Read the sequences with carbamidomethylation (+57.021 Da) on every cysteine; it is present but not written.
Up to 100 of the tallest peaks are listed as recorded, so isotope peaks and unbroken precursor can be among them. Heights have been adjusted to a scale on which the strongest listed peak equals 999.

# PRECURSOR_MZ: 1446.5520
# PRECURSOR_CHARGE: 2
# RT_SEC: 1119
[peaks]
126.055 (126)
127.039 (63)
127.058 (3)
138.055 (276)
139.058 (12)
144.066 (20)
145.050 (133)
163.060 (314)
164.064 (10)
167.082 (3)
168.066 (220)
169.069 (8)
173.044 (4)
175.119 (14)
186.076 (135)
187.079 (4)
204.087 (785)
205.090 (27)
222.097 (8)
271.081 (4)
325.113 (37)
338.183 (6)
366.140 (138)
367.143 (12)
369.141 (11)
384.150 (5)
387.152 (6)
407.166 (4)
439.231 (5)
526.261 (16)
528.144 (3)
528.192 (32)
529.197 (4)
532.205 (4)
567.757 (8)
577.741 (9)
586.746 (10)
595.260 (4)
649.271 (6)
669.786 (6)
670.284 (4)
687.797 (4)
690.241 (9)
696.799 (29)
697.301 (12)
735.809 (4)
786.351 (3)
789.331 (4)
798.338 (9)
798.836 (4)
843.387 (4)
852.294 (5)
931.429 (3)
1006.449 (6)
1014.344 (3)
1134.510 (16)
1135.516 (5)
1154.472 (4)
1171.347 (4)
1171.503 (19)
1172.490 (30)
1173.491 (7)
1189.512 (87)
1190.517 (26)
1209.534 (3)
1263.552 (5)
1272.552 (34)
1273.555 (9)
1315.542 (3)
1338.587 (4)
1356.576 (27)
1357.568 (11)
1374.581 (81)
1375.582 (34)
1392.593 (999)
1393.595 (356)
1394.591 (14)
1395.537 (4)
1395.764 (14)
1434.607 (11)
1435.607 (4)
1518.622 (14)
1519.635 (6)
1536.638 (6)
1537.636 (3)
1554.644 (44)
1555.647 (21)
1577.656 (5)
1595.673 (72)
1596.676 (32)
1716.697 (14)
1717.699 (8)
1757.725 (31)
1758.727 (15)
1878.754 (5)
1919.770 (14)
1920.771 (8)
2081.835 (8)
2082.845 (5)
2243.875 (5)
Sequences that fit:
1) EEQYN[Glycan:HexNAc2Hex8]STYR, probability 0.90
Molecular formula: C114H178N16O70
Bonds covered: 2 of 8
Assigned peaks: oxonium HexNAc fragment (138.055), oxonium HexNAc fragment 13C (139.058), oxonium HexNAc fragment (144.066), oxonium HexNAc-2H2O (168.066), oxonium HexNAc-2H2O 13C (169.069), y1+ (175.119), oxonium HexNAc-H2O (186.076), oxonium HexNAc-H2O 13C (187.079), oxonium HexNAc (204.087), oxonium HexNAc 13C (205.090), oxonium HexHexNAc (366.140), oxonium HexHexNAc 13C (367.143), b3-H2O+ (369.141), y4+ (526.261), oxonium Hex2HexNAc (528.192), oxonium Hex2HexNAc 13C (529.197), Y1++ (696.799), Y1++ 13C (697.301), Y0+ (1189.512), Y0+ 13C (1190.517), Y1+ (1392.593), Y1+ 13C (1393.595), Y1+ 13C2 (1394.591), Y2+ (1595.673), Y2+ 13C (1596.676), Y3+ (1757.725), Y3+ 13C (1758.727), Y4+ (1919.770), Y4+ 13C (1920.771)

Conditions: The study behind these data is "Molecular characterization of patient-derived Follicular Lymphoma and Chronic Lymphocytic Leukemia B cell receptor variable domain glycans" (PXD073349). Species: Homo sapiens. Gel bands reduced (DTT), alkylated (iodoacetamide), in-gel trypsin digestion, optionally followed by endo Glu-C; C18 nanoHPLC (50 cm) coupled to Orbitrap Exploris 480, DDA Top20 HCD with HexNAc oxonium (204.087) triggered stepped-energy MS2. Experimental condition: material: B cell receptor immunoglobulin (gel band); isotype: IgG. Digestion protease: trypsin. What were the spectra measured on? Orbitrap Exploris 480.